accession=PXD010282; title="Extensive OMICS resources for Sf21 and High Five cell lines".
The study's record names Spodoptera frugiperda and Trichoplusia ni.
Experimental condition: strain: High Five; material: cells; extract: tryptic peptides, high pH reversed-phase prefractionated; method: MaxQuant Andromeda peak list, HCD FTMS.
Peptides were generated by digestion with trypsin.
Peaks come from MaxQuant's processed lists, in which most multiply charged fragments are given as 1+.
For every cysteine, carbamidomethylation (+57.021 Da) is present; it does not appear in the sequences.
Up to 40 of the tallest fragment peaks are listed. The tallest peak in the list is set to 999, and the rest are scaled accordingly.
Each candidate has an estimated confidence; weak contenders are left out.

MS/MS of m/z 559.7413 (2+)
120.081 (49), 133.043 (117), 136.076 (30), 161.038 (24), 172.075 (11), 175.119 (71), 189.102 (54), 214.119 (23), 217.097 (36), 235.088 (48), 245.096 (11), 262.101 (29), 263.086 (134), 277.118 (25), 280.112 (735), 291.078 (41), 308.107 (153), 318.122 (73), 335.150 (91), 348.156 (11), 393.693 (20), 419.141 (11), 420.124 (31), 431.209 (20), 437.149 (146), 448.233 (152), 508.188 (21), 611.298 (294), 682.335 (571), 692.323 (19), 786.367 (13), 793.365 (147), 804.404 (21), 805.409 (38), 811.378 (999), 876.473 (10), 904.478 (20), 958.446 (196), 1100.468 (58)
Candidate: CFEAYICR, high
PTMs: only the fixed ones
Theoretical neutral mass: 1117.4685 Da
Precursor error: -0.4 ppm
Cleavages seen: 7 of 7
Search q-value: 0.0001
Source protein: Dipeptidyl peptidase 3 (LOC113495042, A0A7E5VMK3)
Precursor neutral mass: 1117.468 Da
Order not shown by the fragments: none
Peak assignments: [(175.119, "y1"), (335.150, "y2"), (448.233, "y3"), (611.298, "y4"), (682.335, "y5"), (811.378, "y6"), (958.446, "y7"), (308.107, "b2"), (437.149, "b3"), (508.188, "b4"), (318.122, "y2-NH3"), (431.209, "y3-NH3"), (793.365, "y6-H2O"), (419.141, "b3-H2O"), (133.043, "a1"), (280.112, "a2"), (277.118, "int FE"), (348.156, "int FEA"), (120.081, "immonium F"), (136.076, "immonium Y")]